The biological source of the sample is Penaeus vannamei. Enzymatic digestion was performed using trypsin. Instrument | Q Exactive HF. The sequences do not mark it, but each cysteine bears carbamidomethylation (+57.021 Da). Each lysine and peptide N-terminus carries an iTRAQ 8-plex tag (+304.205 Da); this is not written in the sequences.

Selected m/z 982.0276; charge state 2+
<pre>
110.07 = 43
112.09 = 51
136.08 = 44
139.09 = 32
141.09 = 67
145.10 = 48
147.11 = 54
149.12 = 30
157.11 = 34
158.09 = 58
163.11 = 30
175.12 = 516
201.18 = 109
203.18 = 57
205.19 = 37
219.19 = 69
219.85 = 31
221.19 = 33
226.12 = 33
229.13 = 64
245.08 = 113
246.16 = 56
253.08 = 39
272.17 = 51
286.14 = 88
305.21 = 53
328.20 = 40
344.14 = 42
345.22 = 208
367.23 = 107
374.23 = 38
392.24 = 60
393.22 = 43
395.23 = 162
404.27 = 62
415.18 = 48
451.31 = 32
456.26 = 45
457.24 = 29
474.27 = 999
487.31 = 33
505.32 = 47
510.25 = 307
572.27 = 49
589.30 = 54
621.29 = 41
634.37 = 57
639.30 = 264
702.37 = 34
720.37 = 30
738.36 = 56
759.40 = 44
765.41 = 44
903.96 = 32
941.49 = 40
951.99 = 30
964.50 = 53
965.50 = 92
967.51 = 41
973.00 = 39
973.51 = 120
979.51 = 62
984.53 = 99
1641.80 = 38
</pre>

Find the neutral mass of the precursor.
Using (m/z − 1.00728) × 2, the mass is 1962.041 Da.

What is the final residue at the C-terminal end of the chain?
The residue is arginine (R).

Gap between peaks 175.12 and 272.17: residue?
The gap equals 97.05 and corresponds to proline (P), which has a residue mass of 97.05.

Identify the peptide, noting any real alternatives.
SLEMVDTNPLMRPR (0.99)

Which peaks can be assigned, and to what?
112.09 -> R-NH3 immonium, 157.11 -> y1-H2O+, 158.09 -> y1-NH3+, 175.12 -> y1+, 272.17 -> y2+, 392.24 -> b1+, 487.31 -> b2-H2O+, 505.32 -> b2+, 634.37 -> b3+, 765.41 -> b4+, 967.51 -> y8-NH3+, 973.00 -> parent-H2O++, 973.51 -> parent-NH3++, 979.51 -> b6+, 984.53 -> y8+